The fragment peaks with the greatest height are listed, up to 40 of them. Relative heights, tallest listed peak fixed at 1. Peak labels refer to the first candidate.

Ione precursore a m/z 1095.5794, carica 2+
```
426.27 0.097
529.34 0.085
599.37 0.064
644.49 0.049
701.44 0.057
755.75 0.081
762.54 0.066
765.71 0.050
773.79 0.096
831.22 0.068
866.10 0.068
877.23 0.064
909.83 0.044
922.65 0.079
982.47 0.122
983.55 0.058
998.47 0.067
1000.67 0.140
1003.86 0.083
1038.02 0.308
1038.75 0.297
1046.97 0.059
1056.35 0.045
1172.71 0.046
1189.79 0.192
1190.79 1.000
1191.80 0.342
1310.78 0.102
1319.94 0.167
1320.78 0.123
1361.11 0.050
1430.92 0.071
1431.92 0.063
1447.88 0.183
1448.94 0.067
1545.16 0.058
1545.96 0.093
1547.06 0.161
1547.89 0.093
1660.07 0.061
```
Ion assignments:
426.27  y4
762.54  y7 +VTK(+8.01)
909.83  y8 +F
1190.79  y11 +PPS
1319.94  y12 +E
1447.88  y13 +Q
1547.06  y14 +V
1660.07  y15 +I
1038.02  y20^2
644.49  b7
1000.67  b10 +VQE
1003.86  b20^2
1172.71  y11-18
1430.92  y13-17
982.47  b10-18
1191.80  y11+i
1320.78  y12+i
1431.92  y13-17+i
1448.94  y13+i
1547.89  y14+i
Peptide call: DSSGALIVQEPPSFVTK(+8.01)PGSR(+10.01)
Match probability: 0.99
Could also be: none close
PTMs: a heavy SILAC label on K17 and a heavy SILAC label on R21 | Formula: C83[13C]12H154N20[15N]6O32 | Calculated mass: 2189.1447 Da | Precursor error: -0.2 ppm | Intensity explained: 65% | Bond coverage: 10 of 20 | Measured neutral mass: 2189.144 Da | Order taken from the database: S2-L6, P11-S13, V15-K17, P18-S20

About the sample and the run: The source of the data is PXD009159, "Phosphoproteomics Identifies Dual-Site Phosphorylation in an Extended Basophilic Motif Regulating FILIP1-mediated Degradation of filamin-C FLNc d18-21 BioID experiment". organism=Mus musculus. Triple SILAC C2 myotubes with electrical pulse stimulation for 4 h, 50 µM biotin for 24 h, lysates mixed 1:1:1, streptavidin bead capture, on-bead trypsin digestion, nano-RPLC C18 on LTQ Orbitrap Elite with CID. Sample conditions: strain: C2; material: myotubes; treatment: electrical pulse stimulation 4 h; time: differentiation day 4; extract: streptavidin pull-down of biotinylated proteins; mixed conditions: BirA* control, BirA*-FLNc d18-21 with biotin, BirA*-FLNc d18-21 without biotin. The sample was digested using trypsin. For these measurements the instrument was LTQ Orbitrap Elite. Expect fragment mass errors of up to 0.5 m/z.